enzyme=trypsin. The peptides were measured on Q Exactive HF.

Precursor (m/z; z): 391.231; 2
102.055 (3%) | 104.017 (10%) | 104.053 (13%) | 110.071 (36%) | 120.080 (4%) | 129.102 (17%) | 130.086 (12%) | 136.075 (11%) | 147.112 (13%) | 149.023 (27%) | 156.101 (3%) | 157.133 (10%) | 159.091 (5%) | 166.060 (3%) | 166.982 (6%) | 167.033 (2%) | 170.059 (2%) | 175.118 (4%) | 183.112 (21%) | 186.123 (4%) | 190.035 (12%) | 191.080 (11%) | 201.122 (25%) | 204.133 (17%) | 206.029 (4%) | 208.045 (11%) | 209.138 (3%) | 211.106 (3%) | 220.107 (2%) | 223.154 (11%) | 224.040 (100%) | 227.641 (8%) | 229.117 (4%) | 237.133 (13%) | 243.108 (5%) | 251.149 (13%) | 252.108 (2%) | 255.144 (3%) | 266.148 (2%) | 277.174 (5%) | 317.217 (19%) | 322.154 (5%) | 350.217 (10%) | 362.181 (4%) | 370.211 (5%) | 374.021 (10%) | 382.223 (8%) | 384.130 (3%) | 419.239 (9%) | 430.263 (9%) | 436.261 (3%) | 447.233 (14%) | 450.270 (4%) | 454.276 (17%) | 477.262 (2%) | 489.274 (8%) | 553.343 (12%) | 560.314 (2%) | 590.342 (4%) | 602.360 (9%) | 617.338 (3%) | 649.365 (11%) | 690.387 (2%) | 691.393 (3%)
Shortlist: {"EVVHIGK": 0.99}
PTMs: none
Monoisotopic mass: 780.4494 Da
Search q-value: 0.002
Cleavage: one end was not made by the enzyme
Annotation:
- 102.055: a1
- 110.071: H immonium
- 129.102: y1-H2O
- 130.086: y1-NH3
- 147.112: y1
- 186.123: y2-H2O
- 201.122: a2
- 204.133: y2
- 211.106: b2-H2O
- 227.641: y4^2+
- 229.117: b2
- 277.174: y5^2+
- 317.217: y3
- 350.217: internal VHI
- 382.223: prec-H2O^2+
- 436.261: y4-H2O
- 447.233: b4-H2O
- 454.276: y4
- 553.343: y5
- 560.314: b5-H2O
- 617.338: b6-H2O